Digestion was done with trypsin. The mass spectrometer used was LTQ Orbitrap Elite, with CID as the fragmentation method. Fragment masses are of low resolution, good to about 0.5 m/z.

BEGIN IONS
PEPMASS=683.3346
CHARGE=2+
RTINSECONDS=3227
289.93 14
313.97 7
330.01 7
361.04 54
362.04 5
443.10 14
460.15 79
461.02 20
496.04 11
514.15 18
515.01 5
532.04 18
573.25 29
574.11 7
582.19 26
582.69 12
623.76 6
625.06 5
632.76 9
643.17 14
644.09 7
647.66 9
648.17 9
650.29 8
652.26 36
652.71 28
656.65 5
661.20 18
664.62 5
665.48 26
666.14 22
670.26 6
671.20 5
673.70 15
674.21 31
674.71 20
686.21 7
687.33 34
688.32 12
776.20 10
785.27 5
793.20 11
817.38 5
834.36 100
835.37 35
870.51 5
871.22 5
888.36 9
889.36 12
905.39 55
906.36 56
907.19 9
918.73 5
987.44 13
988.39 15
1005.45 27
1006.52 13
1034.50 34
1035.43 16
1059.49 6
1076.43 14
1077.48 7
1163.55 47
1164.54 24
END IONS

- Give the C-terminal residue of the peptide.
  Arginine, written R.

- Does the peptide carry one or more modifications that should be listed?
  No.

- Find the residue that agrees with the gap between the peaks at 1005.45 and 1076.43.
  With a residue mass of 71.04, alanine (A) matches the gap of 70.98.

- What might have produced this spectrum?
  1) TTEEAFNIVADR, 99%

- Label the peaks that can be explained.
  289.93 y2; 313.97 b3-H2O; 361.04 y3; 362.04 y3 13C; 443.10 b4-H2O or y4-NH3; 460.15 y4; 514.15 b5-H2O; 515.01 b5-H2O 13C; 532.04 b5; 573.25 y5; 574.11 y5 13C; 582.19 y10++; 623.76 y11-H2O++; 632.76 y11++; 661.20 b6-H2O; 670.26 y6-NH3; 674.21 parent-H2O++; 687.33 y6; 688.32 y6 13C; 776.20 b7-NH3; 793.20 b7; 817.38 y7-NH3; 834.36 y7; 835.37 y7 13C; 888.36 b8-H2O or y8-NH3; 889.36 b8-NH3; 905.39 y8; 906.36 b8; 907.19 b8 13C; 987.44 b9-H2O; 988.39 b9-NH3; 1005.45 b9; 1006.52 b9 13C; 1034.50 y9; 1035.43 y9 13C; 1059.49 b10-NH3; 1076.43 b10; 1077.48 b10 13C; 1163.55 y10; 1164.54 y10 13C

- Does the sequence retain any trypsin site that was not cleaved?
  None present.